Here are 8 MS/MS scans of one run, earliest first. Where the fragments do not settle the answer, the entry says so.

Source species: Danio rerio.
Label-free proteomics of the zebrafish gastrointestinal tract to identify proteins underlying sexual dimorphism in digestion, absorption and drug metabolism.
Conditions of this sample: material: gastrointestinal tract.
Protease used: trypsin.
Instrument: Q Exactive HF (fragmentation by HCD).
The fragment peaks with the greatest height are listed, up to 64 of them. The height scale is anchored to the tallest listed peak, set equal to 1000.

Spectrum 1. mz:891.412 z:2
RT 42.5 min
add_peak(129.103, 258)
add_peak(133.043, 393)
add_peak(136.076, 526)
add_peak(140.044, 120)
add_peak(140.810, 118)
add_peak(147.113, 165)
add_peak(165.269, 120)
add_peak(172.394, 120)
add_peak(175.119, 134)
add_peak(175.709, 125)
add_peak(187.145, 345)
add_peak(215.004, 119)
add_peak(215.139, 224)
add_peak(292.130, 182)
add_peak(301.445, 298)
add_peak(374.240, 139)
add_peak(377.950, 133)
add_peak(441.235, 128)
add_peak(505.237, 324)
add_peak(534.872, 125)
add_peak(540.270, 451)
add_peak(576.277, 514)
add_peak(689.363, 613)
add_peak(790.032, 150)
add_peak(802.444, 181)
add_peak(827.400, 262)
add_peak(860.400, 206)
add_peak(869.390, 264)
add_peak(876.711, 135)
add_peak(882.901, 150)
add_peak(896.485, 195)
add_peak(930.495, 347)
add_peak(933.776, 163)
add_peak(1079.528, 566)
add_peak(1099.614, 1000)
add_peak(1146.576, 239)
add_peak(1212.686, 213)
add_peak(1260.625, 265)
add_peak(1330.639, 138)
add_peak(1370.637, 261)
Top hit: TLC[+57.0215]M[+15.9949]NSEQILAD[+57.0215]GTR
Confidence in the match: likely
Annotation: [(175.12, "y1"), (505.24, "y4"), (576.28, "y5"), (689.36, "y6"), (802.44, "y7"), (930.50, "y8"), (1146.58, "y10"), (1260.63, "y11"), (215.14, "b2"), (187.15, "a2"), (882.90, "p-NH3²⁺"), (133.04, "immonium C(cam)")]

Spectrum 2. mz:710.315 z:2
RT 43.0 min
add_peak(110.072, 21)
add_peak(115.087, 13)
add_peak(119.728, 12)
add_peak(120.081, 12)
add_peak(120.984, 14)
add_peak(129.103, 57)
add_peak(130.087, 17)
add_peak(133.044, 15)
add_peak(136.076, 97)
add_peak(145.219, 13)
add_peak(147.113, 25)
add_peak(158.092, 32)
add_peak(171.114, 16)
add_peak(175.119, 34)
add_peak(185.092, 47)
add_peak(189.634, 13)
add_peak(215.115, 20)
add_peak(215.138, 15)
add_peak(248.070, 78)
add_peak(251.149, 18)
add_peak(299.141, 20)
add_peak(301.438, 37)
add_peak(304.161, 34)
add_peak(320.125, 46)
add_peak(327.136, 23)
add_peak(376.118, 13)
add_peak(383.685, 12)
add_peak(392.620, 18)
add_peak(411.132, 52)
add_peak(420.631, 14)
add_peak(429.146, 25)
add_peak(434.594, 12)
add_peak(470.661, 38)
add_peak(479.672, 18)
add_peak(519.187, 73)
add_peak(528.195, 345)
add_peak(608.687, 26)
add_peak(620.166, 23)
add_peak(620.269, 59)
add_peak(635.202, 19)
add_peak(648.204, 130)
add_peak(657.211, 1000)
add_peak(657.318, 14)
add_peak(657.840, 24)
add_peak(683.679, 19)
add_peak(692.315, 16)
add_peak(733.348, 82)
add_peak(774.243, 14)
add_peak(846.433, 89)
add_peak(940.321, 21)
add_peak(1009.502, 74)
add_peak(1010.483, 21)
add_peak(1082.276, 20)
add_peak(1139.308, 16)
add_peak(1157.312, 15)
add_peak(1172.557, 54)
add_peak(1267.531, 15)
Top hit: SC[+57.0215]YYILSNDER
Confidence in the match: confident
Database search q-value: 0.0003
Annotation: [(175.12, "y1"), (304.16, "y2"), (620.27, "y5"), (733.35, "y6"), (846.43, "y7"), (1009.50, "y8"), (1172.56, "y9"), (248.07, "b2"), (411.13, "b3"), (158.09, "y1-NH3"), (133.04, "immonium C(cam)"), (136.08, "immonium Y")]

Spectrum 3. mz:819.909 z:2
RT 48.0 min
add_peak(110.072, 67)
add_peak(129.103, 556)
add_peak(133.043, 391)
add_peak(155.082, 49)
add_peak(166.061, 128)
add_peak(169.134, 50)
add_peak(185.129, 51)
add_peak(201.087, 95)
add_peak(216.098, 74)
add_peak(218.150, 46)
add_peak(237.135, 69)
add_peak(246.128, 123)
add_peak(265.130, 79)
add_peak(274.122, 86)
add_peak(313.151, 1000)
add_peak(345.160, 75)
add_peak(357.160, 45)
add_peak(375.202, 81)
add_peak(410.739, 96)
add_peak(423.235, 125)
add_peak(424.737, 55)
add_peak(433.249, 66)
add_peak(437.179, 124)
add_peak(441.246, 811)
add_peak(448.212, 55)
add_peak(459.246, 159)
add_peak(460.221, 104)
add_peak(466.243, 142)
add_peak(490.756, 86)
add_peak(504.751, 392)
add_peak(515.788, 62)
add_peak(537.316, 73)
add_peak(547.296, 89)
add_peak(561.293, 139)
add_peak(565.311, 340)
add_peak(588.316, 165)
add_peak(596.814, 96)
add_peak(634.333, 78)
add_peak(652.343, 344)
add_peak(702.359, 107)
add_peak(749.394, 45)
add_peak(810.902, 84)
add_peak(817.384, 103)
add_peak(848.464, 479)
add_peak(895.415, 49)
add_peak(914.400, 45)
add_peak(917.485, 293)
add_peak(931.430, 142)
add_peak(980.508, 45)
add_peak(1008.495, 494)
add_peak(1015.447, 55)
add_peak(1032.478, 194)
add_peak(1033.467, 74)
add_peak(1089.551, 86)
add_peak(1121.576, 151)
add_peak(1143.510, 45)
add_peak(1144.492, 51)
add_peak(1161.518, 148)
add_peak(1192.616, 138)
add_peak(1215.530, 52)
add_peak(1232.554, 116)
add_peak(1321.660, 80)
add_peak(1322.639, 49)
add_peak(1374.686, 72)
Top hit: [+27.9949]-HVGDLGNVTADASGVAK
Confidence in the match: possible
Annotation: [(218.15, "y2"), (1089.55, "y12"), (1374.69, "y15"), (166.06, "b1"), (265.13, "b2"), (437.18, "b4"), (129.10, "y1-H2O"), (1161.52, "b12-NH3"), (237.14, "a2"), (810.90, "p-H2O²⁺"), (110.07, "immonium H")]

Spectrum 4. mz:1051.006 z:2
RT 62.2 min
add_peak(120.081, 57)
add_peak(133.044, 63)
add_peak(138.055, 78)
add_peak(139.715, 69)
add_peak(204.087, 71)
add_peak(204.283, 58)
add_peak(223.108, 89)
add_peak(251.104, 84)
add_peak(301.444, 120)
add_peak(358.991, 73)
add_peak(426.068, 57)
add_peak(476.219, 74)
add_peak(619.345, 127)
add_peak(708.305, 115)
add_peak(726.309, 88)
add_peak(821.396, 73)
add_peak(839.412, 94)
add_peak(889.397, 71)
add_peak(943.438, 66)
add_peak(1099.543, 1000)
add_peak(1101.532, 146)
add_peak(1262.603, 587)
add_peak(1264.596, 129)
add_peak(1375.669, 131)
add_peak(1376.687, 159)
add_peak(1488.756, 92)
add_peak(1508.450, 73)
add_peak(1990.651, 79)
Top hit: SYSQM[+15.9949]LLYPYGYTQTAAK
Confidence in the match: probable
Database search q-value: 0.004
Annotation: [(619.35, "y6"), (1099.54, "y10"), (1262.60, "y11"), (1375.67, "y12"), (1488.76, "y13"), (251.10, "b2"), (726.31, "b6"), (839.41, "b7"), (708.31, "b6-H2O"), (821.40, "b7-H2O"), (223.11, "a2"), (476.22, "internal SQM[+15.9949]L")]

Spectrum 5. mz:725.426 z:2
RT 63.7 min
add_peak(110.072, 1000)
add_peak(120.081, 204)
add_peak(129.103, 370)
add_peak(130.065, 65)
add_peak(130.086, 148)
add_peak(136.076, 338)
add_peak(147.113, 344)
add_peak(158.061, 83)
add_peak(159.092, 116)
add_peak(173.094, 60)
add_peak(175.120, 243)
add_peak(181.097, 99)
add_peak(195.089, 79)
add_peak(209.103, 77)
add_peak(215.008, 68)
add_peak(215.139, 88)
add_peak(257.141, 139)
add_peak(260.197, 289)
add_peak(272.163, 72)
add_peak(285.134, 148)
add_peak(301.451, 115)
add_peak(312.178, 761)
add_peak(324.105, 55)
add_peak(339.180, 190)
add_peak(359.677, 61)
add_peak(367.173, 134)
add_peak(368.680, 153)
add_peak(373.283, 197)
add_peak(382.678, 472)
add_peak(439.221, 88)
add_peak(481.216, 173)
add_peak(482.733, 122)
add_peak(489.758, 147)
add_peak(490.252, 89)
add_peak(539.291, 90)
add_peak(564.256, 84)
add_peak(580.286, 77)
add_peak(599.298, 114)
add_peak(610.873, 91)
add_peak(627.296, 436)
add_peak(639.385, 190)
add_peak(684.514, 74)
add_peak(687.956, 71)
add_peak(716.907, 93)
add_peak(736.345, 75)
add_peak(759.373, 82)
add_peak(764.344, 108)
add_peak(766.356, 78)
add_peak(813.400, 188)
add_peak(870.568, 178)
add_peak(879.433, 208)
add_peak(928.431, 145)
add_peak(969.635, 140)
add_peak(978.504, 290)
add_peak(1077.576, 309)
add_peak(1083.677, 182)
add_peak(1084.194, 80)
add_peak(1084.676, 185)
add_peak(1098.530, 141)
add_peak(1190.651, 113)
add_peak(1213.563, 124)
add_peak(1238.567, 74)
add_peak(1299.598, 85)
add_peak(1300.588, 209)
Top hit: TAGHNVADLVVILK
Confidence in the match: confident
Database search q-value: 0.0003
Annotation: [(147.11, "y1"), (260.20, "y2"), (373.28, "y3"), (684.51, "y6"), (870.57, "y8"), (969.64, "y9"), (1083.68, "y10"), (610.87, "y11²⁺"), (639.39, "y12²⁺"), (173.09, "b2"), (367.17, "b4"), (481.22, "b5"), (580.29, "b6"), (766.36, "b8"), (879.43, "b9"), (978.50, "b10"), (489.76, "b10²⁺"), (1077.58, "b11"), (539.29, "b11²⁺"), (1190.65, "b12"), (129.10, "y1-H2O"), (130.09, "y1-NH3"), (339.18, "a4"), (716.91, "p-NH3²⁺"), (195.09, "internal GH"), (110.07, "immonium H"), (1084.68, "y10 M+1")]

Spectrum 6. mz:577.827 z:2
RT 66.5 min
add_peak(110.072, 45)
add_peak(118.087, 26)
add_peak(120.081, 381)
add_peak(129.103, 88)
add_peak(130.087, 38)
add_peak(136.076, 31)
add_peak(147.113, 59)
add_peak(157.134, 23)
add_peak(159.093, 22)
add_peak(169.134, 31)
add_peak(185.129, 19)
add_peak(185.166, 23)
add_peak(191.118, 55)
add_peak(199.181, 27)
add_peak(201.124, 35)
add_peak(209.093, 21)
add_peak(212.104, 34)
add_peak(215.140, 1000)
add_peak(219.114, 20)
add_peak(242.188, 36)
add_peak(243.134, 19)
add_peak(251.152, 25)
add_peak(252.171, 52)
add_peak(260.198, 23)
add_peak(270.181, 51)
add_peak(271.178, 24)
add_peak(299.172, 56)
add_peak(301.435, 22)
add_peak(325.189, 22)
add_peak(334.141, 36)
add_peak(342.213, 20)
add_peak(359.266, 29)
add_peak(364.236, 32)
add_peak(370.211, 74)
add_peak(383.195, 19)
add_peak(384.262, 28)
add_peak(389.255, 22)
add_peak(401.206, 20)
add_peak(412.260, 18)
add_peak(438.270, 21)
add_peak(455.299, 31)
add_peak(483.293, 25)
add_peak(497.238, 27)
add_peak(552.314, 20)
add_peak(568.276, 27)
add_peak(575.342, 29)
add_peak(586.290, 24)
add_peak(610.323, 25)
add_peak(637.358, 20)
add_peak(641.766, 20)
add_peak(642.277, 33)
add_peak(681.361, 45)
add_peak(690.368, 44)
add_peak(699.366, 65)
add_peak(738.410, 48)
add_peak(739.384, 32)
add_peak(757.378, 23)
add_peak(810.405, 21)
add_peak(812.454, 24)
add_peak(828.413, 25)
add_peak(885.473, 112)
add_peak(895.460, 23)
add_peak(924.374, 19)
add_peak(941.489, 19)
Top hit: K[+27.9949]IFTYDLVK
Confidence in the match: likely
Other possibilities: [+27.9949]-KIFTYDLVK [unlikely]
Localization is not certain.
Annotation under the best match: [(147.11, "y1"), (359.27, "y3"), (637.36, "y5"), (738.41, "y6"), (885.47, "y7"), (270.18, "b2"), (681.36, "b5"), (130.09, "y1-NH3"), (252.17, "b2-H2O"), (129.10, "a1"), (242.19, "a2"), (389.26, "a3"), (120.08, "immonium F"), (136.08, "immonium Y")]

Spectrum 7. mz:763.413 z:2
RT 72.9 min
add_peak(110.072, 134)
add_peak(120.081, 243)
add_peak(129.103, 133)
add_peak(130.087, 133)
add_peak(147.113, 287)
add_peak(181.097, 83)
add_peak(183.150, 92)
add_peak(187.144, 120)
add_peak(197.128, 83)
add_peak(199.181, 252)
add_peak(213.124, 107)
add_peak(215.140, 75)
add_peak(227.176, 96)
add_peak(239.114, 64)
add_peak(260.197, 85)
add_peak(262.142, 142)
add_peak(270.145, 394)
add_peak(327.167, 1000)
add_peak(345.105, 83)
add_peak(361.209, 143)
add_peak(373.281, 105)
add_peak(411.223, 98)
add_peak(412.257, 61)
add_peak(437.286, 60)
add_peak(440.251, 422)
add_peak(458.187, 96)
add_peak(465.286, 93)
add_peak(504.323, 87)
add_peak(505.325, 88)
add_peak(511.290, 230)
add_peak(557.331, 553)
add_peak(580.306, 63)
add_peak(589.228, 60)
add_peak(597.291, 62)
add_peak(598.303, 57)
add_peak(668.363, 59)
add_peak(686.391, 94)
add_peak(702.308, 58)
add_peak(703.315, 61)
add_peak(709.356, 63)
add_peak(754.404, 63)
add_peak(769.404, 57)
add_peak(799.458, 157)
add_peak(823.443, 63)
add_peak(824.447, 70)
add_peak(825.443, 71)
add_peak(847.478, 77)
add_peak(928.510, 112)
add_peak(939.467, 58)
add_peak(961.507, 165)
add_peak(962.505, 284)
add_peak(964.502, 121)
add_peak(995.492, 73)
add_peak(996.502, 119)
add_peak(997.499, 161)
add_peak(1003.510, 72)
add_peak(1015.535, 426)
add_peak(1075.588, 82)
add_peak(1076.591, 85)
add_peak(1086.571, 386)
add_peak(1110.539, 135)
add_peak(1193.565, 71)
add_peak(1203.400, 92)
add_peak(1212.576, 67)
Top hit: [+27.9949]-IAGGLASELEPVVDK
Confidence in the match: probable
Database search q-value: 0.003
Annotation: [(147.11, "y1"), (262.14, "y2"), (361.21, "y3"), (557.33, "y5"), (799.46, "y7"), (928.51, "y8"), (1015.54, "y9"), (1086.57, "y10"), (213.12, "b2"), (270.15, "b3"), (327.17, "b4"), (440.25, "b5"), (511.29, "b6"), (129.10, "y1-H2O"), (130.09, "y1-NH3"), (668.36, "y6-H2O"), (580.31, "b7-H2O"), (709.36, "b8-H2O"), (412.26, "a5"), (754.40, "p-H2O²⁺"), (197.13, "internal PV"), (411.22, "internal PVVD")]

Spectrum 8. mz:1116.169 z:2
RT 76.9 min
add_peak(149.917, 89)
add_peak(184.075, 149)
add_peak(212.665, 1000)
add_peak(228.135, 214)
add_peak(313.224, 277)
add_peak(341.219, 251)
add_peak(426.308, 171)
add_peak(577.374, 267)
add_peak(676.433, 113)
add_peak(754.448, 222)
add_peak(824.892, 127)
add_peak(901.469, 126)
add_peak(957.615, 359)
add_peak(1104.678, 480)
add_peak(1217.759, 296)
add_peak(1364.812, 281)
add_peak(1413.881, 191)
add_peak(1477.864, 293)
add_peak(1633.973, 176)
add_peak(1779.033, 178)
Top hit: LGGILGSGVLM[+15.9949]IFPALVFLGLK
Confidence in the match: probable
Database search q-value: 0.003
Annotation: [(577.37, "y5"), (676.43, "y6"), (957.62, "y9"), (1104.68, "y10"), (1217.76, "y11"), (1364.81, "y12"), (1477.86, "y13"), (1633.97, "y15"), (228.14, "b3"), (341.22, "b4"), (754.45, "b9"), (1413.88, "y13-CH4SO"), (313.22, "a4")]